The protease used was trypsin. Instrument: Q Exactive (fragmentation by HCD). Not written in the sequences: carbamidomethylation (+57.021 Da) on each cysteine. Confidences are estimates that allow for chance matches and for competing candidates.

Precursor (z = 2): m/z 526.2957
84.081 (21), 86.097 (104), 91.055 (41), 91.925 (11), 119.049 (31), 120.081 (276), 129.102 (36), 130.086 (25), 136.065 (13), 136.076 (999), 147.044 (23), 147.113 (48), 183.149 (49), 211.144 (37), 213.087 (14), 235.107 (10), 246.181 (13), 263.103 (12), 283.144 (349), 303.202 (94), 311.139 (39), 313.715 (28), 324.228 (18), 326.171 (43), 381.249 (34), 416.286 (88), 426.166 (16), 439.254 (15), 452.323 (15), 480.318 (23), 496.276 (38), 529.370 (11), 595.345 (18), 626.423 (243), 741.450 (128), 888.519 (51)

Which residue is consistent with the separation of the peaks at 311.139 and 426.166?
The difference is 115.027, which corresponds to aspartate (D), residue mass 115.027.

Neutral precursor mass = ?
It comes to 1050.577 Da, via (m/z − 1.00728) × 2.

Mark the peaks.
84.081 = Imm-K-NH3; 86.097 = Imm-L/I; 120.081 = Imm-F; 129.102 = y1-H2O; 130.086 = y1-NH3; 136.076 = Imm-Y; 147.113 = y1; 183.149 = int. PI-CO; 211.144 = int. PI; 213.087 = int. DP; 235.107 = int. FD-CO; 246.181 = y2; 263.103 = int. FD; 283.144 = a2; 303.202 = y3; 311.139 = b2; 313.715 = y6^2; 324.228 = int. PIL; 326.171 = int. DPI; 381.249 = int. PILG; 416.286 = y4; 426.166 = b3; 439.254 = int. DPIL; 480.318 = int. PILGV; 529.370 = y5; 626.423 = y6; 741.450 = y7; 888.519 = y8

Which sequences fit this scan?
- YFDPILGVK | 99%

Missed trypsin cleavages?
Zero.

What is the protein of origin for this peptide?
Ribosome hibernation promoting factor (yfiA, B5Y948, Coprothermobacter proteolyticus), residues 36 to 44.